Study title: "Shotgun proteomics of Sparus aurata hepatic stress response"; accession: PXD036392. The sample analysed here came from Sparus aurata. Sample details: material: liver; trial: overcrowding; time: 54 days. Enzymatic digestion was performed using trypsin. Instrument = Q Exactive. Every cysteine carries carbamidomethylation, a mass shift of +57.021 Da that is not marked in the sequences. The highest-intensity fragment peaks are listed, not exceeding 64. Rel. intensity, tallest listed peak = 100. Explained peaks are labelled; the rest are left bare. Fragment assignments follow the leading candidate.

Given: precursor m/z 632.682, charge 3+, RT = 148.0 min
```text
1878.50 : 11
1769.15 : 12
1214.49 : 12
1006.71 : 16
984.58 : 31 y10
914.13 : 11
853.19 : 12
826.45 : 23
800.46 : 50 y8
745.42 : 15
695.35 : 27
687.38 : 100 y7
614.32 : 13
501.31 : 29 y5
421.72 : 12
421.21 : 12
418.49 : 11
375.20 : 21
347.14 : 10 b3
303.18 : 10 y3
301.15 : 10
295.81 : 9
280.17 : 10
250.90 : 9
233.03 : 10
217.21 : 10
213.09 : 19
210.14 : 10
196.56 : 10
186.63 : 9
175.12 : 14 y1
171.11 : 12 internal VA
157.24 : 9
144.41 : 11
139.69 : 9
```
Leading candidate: MSQVAPNLAALIGEVVGAR (strong, 90%)
Modifications: none
Matched intensity: 43%
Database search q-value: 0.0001
From protein: Nucleolar protein 56 (NOP56, A0A671U415)
Order not shown by the fragments: M1-Q3, V4-A9, A10-L11, G13-E14, G17-A18